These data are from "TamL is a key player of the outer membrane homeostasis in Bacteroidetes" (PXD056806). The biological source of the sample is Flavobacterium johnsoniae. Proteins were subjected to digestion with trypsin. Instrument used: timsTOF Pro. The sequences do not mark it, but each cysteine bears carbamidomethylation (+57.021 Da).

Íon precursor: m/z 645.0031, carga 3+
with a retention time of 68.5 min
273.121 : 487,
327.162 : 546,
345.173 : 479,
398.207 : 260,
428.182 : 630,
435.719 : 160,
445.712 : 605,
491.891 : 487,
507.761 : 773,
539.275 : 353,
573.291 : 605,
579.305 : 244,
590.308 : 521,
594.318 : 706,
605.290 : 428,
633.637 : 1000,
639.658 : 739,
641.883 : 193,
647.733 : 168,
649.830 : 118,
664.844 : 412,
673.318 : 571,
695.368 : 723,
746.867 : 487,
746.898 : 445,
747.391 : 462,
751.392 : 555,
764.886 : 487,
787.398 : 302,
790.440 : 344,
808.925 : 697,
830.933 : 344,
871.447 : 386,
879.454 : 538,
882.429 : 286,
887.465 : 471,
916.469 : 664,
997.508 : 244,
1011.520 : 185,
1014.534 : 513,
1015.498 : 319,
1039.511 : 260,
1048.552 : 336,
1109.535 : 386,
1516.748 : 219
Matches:
  TGNGLTDKVQETVDNLTK, fairly confident, 90%
Mods: none
Chemical formula: C80H137N23O32
Calculated monoisotopic mass: 1931.9800 Da
Precursor error: +3.9 ppm
Intensity explained: 30%
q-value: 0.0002
Species: Flavobacterium johnsoniae
Stretches of unproven order: G2-N3, G4-T6, D7-K8, V9-Q10, T12-V13, D14-K18
Annotation:
  590.308 y(5)
  790.440 y(7)
  695.368 y(12)++
  830.933 y(15)++
  916.469 y(17)++
  273.121 b(3)
  787.398 b(8)
  1014.534 b(10)
  507.761 b(10)++
  573.291 y(5)-NH3
  879.454 y(16)-NH3++
  997.508 b(10)-NH3